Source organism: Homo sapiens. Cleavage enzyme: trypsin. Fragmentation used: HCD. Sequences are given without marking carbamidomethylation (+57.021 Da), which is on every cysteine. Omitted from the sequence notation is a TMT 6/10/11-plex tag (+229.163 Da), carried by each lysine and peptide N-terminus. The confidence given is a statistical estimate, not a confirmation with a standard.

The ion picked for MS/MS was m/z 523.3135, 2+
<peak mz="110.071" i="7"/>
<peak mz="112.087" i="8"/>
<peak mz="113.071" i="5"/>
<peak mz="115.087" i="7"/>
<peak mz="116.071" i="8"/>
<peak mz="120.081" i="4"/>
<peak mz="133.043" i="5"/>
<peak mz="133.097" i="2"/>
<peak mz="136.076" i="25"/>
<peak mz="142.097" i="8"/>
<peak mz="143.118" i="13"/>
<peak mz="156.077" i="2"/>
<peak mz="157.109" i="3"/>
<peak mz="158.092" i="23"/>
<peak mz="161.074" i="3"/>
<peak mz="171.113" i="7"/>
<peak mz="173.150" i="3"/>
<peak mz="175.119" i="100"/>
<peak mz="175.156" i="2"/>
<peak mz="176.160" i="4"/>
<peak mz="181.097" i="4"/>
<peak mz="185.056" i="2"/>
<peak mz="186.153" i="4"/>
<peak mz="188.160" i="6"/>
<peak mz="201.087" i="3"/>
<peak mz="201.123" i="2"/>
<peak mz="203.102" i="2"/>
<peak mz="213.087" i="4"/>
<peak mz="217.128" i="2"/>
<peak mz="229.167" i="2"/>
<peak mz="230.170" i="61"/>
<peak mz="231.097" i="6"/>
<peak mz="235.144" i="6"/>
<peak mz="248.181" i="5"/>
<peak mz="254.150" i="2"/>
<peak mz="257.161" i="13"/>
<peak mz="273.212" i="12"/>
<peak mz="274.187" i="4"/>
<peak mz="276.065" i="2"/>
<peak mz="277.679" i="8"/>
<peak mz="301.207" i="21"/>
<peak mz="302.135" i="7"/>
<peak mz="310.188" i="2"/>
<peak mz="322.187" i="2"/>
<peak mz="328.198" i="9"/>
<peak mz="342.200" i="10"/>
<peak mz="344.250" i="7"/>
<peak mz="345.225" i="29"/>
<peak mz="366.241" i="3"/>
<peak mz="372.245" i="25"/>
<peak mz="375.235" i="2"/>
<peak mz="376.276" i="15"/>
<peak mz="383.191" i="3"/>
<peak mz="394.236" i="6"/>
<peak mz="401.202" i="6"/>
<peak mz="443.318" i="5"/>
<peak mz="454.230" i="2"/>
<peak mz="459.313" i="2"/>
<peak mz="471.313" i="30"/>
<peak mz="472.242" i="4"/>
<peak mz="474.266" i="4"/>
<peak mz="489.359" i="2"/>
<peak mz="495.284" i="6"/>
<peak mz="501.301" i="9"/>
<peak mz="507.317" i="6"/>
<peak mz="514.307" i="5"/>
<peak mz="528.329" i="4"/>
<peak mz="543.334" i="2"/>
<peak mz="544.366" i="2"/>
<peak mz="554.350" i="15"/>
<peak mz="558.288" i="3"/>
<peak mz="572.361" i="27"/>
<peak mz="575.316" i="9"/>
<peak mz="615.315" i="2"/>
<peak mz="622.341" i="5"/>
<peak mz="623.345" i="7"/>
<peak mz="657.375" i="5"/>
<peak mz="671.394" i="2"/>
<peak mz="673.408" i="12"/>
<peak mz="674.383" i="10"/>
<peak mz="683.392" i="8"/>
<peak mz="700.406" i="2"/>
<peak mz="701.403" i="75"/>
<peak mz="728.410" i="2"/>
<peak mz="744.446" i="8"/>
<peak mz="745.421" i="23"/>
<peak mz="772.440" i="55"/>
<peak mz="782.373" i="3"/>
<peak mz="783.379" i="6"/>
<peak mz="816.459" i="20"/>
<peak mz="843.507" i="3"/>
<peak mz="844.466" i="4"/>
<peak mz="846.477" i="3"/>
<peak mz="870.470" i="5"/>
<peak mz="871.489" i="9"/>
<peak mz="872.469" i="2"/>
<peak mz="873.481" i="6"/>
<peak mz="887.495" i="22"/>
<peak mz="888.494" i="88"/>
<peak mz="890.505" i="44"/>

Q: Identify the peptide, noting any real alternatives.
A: AAVTEAVR
Assignment confidence: high

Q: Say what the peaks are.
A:
112.09 immonium R-NH3
143.12 internal-AV-CO
157.11 y1-H2O
158.09 y1-NH3
171.11 internal-AV
175.12 y1
201.09 internal-EA
201.12 internal-VT
203.10 internal-TE-CO
213.09 internal-TE-H2O
230.17 intact tag
231.10 internal-TE
257.16 y2-NH3
273.21 a1
274.19 y2
301.21 b1
302.14 internal-TEA
328.20 y3-NH3
344.25 a2
345.23 y3
372.25 b2
401.20 internal-AVTE
443.32 a3
471.31 b3
474.27 y4
514.31 p-H2O++
544.37 a4
554.35 b4-H2O
558.29 y5-NH3
572.36 b4
575.32 y5
673.41 a5
674.38 y6
683.39 b5-H2O
701.40 b5
744.45 a6
745.42 y7
772.44 b6

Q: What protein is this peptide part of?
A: Serine--tRNA ligase, mitochondrial (SARS2, Q9NP81), residues 111 to 118.

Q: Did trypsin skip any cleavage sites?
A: No missed sites.

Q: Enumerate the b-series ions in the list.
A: b1, b2, b3, b4, b5 and b6.